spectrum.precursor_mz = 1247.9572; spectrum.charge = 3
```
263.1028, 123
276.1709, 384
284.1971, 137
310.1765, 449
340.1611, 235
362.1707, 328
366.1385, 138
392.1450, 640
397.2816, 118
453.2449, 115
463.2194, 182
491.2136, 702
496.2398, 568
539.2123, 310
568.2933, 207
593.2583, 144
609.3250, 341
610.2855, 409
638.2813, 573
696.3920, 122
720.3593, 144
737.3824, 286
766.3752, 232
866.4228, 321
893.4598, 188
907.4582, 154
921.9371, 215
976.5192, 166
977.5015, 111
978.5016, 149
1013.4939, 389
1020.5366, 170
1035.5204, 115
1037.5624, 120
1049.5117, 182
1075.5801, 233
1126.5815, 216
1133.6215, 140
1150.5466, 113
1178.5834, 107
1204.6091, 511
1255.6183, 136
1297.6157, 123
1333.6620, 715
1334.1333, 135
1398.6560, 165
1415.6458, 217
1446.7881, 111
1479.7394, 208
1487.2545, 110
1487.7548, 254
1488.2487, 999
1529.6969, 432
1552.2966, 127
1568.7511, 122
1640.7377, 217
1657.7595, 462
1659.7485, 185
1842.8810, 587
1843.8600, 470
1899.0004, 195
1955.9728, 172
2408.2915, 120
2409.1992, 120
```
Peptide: VFDEFKPLVEEPQNLIK[Carboxymethyl]QNC[Carbamidomethyl]ELFEQLGEYK, probability 0.75
Observed mass: 3740.850 Da
Identified fragments:
* 263.1028 = int. FD
* 276.1709 = int. FK
* 310.1765 = y2
* 340.1611 = int. PQN
* 362.1707 = b3
* 392.1450 = int. FDE
* 453.2449 = int. PQNL
* 463.2194 = a4
* 491.2136 = b4
* 496.2398 = y4
* 539.2123 = int. FDEF
* 568.2933 = int. PLVEE
* 609.3250 = y5
* 610.2855 = a5
* 638.2813 = b5
* 720.3593 = y6-NH3
* 737.3824 = y6
* 766.3752 = b6
* 866.4228 = y7
* 893.4598 = b15^2
* 976.5192 = b8
* 1013.4939 = y8
* 1035.5204 = y16^2
* 1075.5801 = b9
* 1126.5815 = y9
* 1204.6091 = b10
* 1255.6183 = y10
* 1333.6620 = b11
* 1334.1333 = y21^2
* 1415.6458 = y11
* 1479.7394 = y24-H2O^2
* 1529.6969 = y12
* 1640.7377 = y13-NH3
* 1657.7595 = y13
* 1843.8600 = y14
* 1899.0004 = b16
* 2409.1992 = y19

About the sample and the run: The sample was taken from Homo sapiens. Wound fluid proteins separated by gel; gel regions excised, reduced, alkylated, in-gel trypsin digested; retention time peptide standards spiked; nano-LC with trap column, 90 min gradient; Q Exactive HF data-dependent acquisition, label-free. Peptides were produced with trypsin as the protease. These spectra were measured on Q Exactive HF.